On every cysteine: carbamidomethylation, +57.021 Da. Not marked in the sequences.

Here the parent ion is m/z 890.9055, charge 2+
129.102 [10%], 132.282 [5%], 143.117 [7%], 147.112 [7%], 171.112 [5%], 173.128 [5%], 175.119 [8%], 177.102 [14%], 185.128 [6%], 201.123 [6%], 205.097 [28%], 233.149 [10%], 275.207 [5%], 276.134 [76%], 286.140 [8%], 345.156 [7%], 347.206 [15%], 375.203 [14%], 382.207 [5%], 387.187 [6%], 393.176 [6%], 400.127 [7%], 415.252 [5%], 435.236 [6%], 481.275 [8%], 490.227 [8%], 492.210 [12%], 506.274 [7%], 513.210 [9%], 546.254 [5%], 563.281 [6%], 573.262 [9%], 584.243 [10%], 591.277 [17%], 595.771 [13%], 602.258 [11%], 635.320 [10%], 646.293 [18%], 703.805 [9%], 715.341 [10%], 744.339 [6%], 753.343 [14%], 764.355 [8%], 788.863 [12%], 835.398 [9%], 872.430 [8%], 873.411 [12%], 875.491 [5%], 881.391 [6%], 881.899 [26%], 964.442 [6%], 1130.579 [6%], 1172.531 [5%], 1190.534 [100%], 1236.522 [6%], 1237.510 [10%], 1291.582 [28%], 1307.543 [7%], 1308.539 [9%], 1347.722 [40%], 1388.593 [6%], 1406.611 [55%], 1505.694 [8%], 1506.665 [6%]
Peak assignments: no assignments
ID: unassigned

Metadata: Sample conditions: organism: Synechococcus; treatment: cyanophage infection. The digest was prepared with trypsin. Acquisition details: instrument Q Exactive, fragmentation HCD.